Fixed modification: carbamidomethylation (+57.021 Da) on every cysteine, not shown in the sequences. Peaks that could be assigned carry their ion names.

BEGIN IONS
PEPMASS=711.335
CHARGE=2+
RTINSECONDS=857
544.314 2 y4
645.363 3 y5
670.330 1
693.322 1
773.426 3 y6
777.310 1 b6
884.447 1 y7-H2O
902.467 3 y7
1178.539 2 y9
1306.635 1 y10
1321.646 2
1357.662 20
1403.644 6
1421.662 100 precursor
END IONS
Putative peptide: [Formyl]-SKM[Oxidation]EEQTQQIR
ID confidence: 0.40
Other candidates: something else 0.60
Precursor neutral mass: 1420.655 Da

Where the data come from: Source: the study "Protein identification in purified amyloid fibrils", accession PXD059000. Derived from Mus musculus. Experimental condition: health: AL amyloidosis; material: heart; extract: purified amyloid fibrils. For digestion, trypsin was used. Instrument used: timsTOF Pro 2.